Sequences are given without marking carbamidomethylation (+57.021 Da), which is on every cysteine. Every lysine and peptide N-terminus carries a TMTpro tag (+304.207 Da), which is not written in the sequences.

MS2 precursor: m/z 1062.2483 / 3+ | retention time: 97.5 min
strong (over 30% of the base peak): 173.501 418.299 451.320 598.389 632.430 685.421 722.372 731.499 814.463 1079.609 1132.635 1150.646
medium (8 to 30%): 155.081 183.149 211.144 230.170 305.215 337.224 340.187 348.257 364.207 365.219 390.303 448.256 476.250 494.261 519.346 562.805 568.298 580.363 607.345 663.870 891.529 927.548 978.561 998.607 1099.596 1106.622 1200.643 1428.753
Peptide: LTLVCSTAPGPLELDLTGDLESFK
Confidence: 99%
Other contenders: n/a
Backbone bonds with an ion: 16 of 23; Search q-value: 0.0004; Protein: Rho GDP-dissociation inhibitor 1 (Arhgdia, Q5XI73); Protein's organism: Rattus norvegicus; Observed mass: 3183.723 Da
What each peak is: 155.081 [internal PG], 183.149 [internal PL-CO], 211.144 [internal PL], 305.215 [intact tag], 340.187 [internal PLE], 365.219 [internal PGPL], 390.303 [a1], 418.299 [b1], 451.320 [y1], 494.261 [internal PGPLE], 519.346 [b2], 568.298 [internal PLELD], 598.389 [y2], 607.345 [internal PGPLEL], 632.430 [b3], 685.421 [y3], 731.499 [b4], 814.463 [y4], 891.529 [b5], 927.548 [y5], 978.561 [b6], 1079.609 [b7], 1099.596 [y7], 1132.635 [b8-H2O], 1150.646 [b8], 1200.643 [y8], 1428.753 [y10]

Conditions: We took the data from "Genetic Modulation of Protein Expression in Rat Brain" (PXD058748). Organism(s): Rattus norvegicus. The sample: material: whole brain. Enzyme: trypsin. The instrument was Orbitrap Fusion, and the fragmentation method was HCD.